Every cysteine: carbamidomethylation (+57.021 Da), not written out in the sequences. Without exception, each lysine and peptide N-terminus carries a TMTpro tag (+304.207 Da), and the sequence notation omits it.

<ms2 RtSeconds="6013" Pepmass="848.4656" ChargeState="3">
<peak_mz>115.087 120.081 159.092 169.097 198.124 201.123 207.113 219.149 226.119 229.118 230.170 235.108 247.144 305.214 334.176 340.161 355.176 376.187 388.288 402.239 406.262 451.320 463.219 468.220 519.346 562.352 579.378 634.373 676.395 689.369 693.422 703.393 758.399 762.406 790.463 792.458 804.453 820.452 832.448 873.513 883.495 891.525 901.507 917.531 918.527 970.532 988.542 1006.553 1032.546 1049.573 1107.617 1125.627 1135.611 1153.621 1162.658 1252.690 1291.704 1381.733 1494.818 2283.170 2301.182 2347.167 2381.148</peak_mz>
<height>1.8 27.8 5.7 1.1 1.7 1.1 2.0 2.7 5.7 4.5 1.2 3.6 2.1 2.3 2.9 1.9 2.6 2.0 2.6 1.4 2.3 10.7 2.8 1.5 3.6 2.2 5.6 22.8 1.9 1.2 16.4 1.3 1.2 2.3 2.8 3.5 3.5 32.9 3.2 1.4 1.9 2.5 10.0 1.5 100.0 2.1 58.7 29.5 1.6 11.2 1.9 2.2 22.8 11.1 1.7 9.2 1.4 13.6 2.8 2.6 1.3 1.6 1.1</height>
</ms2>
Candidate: TIDWVSFVEIMPQNQK - 0.99
Modified residues: only the fixed ones | Molecular formula: C104[13C]14H185N23[15N]4O32S | Calculated mass: 2542.3751 Da | Error: -0.0 ppm | Backbone bonds with an ion: 13 of 15 | Neutral mass: 2542.375 Da | Order not shown by the fragments: V5-S6, P12-Q13
Annotation: 451.320: y1; 579.378: y2; 693.422: y3; 918.527: y5; 1049.573: y6; 1162.658: y7; 1291.704: y8; 406.262: b1; 519.346: b2; 634.373: b3; 820.452: b4; 1006.553: b6; 1153.621: b7; 1252.690: b8; 1381.733: b9; 1494.818: b10; 562.352: y2-NH3; 676.395: y3-NH3; 804.453: y4-NH3; 1032.546: y6-NH3; 901.507: b5-H2O; 988.542: b6-H2O; 1135.611: b7-H2O; 792.458: a4; 1125.627: a7; 198.124: int. PQ-CO; 201.123: int. ID-CO; 207.113: int. SF-CO; 219.149: int. FV-CO; 226.119: int. PQ; 229.118: int. ID; 235.108: int. SF; 247.144: int. FV; 334.176: int. VSF; 340.161: int. PQN; 376.187: int. FVE; 463.219: int. SFVE; 468.220: int. PQNQ; 120.081: imm(F); 159.092: imm(W); 305.214: tag ion

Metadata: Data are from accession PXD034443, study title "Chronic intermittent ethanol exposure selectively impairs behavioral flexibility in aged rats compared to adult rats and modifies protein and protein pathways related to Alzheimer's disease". The sample under study is from Rattus norvegicus. Recorded for this sample: material: hippocampus; time: young adult (8 weeks old at start); tmt mix: ethanol gavage and water gavage rats; fraction: 14. The digesting enzyme was trypsin. Measurements were performed with Q Exactive HF as the instrument.